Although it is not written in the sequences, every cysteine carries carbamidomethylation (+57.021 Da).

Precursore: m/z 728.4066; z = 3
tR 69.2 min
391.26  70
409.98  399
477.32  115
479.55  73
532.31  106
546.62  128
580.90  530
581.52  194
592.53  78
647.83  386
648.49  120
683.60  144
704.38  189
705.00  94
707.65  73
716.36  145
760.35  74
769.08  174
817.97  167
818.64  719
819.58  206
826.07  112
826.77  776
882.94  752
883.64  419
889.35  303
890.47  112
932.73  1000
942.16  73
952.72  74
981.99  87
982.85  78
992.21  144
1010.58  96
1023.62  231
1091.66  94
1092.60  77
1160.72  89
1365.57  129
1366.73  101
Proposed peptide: YGVVLDEIK(+6.02)PSSAPELQAVR(+6.02)
Confidence: 0.99
Modified residues: a heavy SILAC label on K9 and a heavy SILAC label on R20
Error: -2.6 ppm
Intensity explained: 75%
Cleavages seen: 11 of 19
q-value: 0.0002
From protein: Coatomer subunit epsilon (Cope, O89079)
Organism: Mus musculus
Order not shown by the fragments: E7-K9, P10-A13, P14-E15, Q17-A18, V19-R20
Fragment annotation: 391.26 [a4], 409.98 [y7^2], 479.55 [y4], 532.31 [b5 or y10^2], 580.90 [y11^2], 592.53 [y5], 647.83 [b12^2 or y12^2], 683.60 [b13^2], 704.38 [y13^2 or y6-NH3], 769.08 [y14^2], 818.64 [y7], 819.58 [y7+i], 826.77 [y15^2], 882.94 [y16^2], 889.35 [y8 or b8], 932.73 [y17^2], 952.72 [b18^2], 981.99 [y18^2], 1010.58 [y19^2], 1023.62 [b9], 1160.72 [y11], 1365.57 [b13], 1366.73 [b13+i]

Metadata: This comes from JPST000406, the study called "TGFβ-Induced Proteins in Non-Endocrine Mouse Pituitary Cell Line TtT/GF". Taxon: Mus musculus. Conditions of this sample: strain: TtT/GF; material: cultured cells; silac mix: vehicle (light) and TGFβ (heavy); fraction: fraction 5. The proteins were cleaved with trypsin. Spectrometer: LTQ Orbitrap. Fragment m/z values are accurate only to about 0.5.